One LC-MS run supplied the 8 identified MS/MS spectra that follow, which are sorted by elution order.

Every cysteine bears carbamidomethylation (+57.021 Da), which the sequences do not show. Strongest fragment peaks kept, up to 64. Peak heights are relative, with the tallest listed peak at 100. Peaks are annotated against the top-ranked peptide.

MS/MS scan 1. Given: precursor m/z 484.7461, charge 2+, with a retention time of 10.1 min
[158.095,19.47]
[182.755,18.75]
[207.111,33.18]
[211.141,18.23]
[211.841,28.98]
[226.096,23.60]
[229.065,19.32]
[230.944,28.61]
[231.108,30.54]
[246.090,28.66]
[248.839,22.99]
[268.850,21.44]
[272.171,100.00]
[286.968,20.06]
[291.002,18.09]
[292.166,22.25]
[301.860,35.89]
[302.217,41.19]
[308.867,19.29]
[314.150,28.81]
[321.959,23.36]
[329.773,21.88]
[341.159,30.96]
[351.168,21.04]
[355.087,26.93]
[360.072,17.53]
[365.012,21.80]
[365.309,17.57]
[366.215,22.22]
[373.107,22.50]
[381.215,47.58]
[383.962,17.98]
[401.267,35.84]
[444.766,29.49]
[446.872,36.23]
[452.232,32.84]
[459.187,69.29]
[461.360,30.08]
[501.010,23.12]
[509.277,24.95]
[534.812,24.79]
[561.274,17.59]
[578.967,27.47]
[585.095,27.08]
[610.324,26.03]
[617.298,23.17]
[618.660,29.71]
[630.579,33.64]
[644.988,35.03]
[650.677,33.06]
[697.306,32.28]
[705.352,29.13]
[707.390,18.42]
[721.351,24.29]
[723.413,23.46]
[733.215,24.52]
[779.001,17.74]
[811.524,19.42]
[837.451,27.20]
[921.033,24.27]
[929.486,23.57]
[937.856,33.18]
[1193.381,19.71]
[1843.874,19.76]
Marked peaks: 381.215 y3; 246.090 b2; 837.451 y7; 610.324 y5; 509.277 y4; 723.413 y6; 292.166 y2-H2O; 229.065 b2-NH3
Peptide matches:
#1 MNITQAYK (strong, 90%)

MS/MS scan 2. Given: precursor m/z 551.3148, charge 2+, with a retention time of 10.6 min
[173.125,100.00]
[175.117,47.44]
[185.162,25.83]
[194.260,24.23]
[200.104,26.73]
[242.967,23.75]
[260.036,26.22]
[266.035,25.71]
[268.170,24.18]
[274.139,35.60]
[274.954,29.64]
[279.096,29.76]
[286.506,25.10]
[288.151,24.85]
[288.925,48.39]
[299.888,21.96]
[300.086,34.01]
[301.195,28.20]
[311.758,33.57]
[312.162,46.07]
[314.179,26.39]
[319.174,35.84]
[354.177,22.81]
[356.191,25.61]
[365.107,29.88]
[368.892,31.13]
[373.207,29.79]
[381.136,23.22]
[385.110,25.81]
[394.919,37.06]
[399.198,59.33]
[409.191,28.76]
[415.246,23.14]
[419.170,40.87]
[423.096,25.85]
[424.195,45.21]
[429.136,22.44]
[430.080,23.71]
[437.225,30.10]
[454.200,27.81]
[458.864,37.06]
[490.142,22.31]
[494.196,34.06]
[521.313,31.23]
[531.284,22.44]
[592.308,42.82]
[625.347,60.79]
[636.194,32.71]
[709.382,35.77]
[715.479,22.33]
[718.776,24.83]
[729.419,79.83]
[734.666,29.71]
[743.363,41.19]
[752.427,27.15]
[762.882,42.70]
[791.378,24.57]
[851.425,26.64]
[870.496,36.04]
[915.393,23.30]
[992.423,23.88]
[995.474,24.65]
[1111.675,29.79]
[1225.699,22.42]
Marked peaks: 729.419 y7; 399.198 y4-NH3; 175.117 y1; 312.162 y3-NH3; 870.496 b9; 274.139 b3; 373.207 b4
Peptide matches:
#1 TATVLTVSPGR (strong, 90%)

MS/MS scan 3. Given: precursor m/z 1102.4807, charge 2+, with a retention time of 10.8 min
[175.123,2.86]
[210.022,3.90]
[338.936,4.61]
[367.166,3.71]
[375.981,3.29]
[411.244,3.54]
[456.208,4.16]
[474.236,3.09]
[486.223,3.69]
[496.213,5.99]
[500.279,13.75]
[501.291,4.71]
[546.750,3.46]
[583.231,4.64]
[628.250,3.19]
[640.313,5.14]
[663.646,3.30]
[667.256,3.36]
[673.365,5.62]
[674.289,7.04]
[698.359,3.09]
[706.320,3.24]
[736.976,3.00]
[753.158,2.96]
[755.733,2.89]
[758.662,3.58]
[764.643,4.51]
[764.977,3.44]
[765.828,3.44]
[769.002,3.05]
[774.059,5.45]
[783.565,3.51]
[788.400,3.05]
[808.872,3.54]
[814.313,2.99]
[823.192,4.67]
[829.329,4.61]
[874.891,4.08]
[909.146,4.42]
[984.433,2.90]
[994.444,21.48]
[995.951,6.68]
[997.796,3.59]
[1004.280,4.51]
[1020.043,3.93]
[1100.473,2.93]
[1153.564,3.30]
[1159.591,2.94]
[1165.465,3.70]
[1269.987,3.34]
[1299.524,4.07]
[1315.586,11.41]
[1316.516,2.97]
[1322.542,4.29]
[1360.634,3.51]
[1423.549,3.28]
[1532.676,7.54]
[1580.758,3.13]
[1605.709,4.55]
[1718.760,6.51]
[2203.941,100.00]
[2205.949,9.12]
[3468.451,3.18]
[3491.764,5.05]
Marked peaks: 2203.941 p; 994.444 y20++; 500.279 y4; 1532.676 y15; 1718.760 y17; 583.231 b6-H2O; 486.223 b5; 1360.634 y13; 1316.516 b14
Peptide matches:
#1 SEPTADAGDNSPSSTDTAPLDR (strong, 90%)

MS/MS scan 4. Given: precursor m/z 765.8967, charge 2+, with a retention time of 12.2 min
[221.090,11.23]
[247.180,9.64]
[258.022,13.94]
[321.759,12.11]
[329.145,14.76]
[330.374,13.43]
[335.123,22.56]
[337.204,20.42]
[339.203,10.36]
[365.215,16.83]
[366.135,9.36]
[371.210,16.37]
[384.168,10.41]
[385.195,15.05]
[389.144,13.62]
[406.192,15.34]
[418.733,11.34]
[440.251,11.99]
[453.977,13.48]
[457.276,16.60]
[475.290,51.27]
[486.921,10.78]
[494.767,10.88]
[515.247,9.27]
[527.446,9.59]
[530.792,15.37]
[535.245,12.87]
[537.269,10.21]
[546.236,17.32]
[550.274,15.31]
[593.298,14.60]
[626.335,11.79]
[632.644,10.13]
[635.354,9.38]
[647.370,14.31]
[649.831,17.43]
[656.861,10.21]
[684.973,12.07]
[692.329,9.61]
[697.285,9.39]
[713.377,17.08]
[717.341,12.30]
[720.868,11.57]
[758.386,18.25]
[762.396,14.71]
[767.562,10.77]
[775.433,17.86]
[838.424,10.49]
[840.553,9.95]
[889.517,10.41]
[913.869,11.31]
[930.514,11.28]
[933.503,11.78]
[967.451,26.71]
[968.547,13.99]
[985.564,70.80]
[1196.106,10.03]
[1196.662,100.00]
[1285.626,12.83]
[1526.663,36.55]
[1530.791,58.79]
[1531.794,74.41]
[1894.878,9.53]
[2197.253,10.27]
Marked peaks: 1196.662 y11; 1531.794 p iso1; 985.564 y9; 1530.791 p; 475.290 y4; 967.451 b9-H2O; 775.433 y7; 546.236 b5; 457.276 y4-H2O; 647.370 y6; 968.547 y9-NH3; 1285.626 b12; 440.251 int PIQT; 221.090 b2; 339.203 int PIQ
Peptide matches:
#1 GYNPNPIQTATQVK (very strong, 99%)

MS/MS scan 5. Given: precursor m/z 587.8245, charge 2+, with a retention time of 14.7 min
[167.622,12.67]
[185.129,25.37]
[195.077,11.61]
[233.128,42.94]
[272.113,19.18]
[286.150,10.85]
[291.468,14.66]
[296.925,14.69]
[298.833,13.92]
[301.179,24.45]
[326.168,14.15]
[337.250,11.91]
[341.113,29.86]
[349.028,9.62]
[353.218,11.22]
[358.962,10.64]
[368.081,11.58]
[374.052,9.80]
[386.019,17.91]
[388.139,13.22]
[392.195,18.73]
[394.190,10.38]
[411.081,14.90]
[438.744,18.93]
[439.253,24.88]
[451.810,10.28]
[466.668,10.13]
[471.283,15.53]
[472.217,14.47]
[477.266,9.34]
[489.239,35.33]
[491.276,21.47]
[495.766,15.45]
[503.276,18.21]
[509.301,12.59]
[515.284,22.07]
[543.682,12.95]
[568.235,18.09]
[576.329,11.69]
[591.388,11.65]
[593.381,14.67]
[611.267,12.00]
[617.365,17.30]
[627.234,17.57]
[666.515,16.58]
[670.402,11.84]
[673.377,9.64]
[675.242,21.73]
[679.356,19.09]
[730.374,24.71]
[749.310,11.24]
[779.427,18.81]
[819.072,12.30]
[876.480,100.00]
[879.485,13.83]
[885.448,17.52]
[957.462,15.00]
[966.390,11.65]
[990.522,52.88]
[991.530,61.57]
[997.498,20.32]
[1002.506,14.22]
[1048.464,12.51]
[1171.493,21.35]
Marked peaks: 876.480 y7; 991.530 y8 iso1; 990.522 y8; 185.129 b2; 730.374 int PYLDLQ; 438.744 y7++; 779.427 y6; 503.276 y4; 495.766 y8++
Peptide matches:
#1 ALNPYLDLQK (strong, 90%)

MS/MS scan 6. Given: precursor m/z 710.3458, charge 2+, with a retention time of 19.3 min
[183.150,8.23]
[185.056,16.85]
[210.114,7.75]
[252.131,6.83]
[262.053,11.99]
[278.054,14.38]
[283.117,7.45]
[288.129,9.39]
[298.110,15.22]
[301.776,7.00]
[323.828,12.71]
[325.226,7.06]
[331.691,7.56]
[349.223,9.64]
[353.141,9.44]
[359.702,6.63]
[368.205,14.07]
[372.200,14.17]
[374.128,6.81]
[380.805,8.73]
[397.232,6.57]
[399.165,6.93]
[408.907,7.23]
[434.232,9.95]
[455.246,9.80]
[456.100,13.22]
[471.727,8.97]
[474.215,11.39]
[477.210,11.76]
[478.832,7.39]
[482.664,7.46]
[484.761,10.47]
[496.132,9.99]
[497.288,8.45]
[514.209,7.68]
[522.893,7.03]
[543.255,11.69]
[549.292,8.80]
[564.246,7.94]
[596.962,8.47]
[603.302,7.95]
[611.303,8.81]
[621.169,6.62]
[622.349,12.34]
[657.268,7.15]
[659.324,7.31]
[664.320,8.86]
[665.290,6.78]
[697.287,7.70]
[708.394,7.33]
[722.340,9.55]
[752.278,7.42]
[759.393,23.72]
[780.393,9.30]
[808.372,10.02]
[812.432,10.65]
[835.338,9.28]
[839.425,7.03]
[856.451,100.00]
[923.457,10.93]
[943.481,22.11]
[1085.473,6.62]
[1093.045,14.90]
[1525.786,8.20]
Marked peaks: 856.451 y8; 759.393 y7; 943.481 y9; 477.210 b4; 564.246 b5; 839.425 y8-NH3
Peptide matches:
#1 (pyro)-QFAFSPGTSEPIR (strong, 90%)

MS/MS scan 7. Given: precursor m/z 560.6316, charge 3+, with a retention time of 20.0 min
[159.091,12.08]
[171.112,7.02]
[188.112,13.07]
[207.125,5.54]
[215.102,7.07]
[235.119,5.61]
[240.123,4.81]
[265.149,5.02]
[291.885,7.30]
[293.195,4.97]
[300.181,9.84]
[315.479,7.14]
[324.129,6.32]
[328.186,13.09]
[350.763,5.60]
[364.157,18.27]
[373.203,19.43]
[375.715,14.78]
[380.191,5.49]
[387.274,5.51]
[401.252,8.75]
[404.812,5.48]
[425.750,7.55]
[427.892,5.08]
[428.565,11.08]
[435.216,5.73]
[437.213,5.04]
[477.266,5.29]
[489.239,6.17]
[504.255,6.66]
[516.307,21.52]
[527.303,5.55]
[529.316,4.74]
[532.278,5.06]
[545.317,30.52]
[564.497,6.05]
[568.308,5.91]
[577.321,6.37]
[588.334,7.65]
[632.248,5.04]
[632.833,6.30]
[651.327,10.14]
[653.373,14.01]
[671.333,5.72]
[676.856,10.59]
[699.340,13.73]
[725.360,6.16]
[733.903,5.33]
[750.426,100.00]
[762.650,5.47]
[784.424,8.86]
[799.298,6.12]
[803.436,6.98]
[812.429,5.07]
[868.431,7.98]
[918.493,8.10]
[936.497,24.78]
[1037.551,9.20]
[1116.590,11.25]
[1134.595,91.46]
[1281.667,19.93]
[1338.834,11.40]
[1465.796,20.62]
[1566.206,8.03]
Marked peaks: 750.426 y6; 1134.595 y9; 936.497 y7; 516.307 y4; 1465.796 y12; 1281.667 y10; 375.715 y6++; 653.373 y5; 328.186 b3; 159.091 imm W; 1116.590 y9-H2O; 676.856 y11++; 1037.551 y8; 918.493 y7-H2O; 215.102 b2; 632.833 y10-NH3++; 235.119 int PH; 207.125 int PH-CO; 387.274 y3; 380.191 int HEL
Peptide matches:
#1 DVLAFPTWPHELVR (very strong, 99%)

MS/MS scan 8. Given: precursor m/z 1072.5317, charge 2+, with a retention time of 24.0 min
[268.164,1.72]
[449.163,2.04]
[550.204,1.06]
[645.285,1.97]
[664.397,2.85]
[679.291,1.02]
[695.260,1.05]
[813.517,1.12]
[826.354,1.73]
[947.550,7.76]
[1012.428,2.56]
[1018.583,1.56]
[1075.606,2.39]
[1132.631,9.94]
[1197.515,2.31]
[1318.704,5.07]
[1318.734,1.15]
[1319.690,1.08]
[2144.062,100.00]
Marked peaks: 2144.062 p; 1132.631 y12; 947.550 y9; 1318.704 y13; 664.397 y6; 1012.428 b8; 1075.606 y11; 1197.515 b11; 449.163 int AFDD; 645.285 b6-H2O; 826.354 b7; 268.164 b3-H2O; 1018.583 y10
Peptide matches:
#1 LTAFDDYWGGAPSVSAVIFK (strong, 90%)

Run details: The sample analysed here came from Halobacterium salinarum NRC-1. The study tests whether acclimation of Halobacterium salinarum to Early Earth and Mars analogue brines changes cell envelope composition and affects how well envelope proteins survive UV irradiation in brine. Cell envelope extracts from control and brine-acclimated cultures were incubated in a chaotropic brine (E2), with or without UV exposure, and their proteins were profiled by LC-MS/MS. Conditions of this sample: strain: NRC-1; material: cell envelope extract; extract: cell envelope proteins, tryptic digest. Proteolytic enzyme: trypsin. The spectra were recorded on maXis.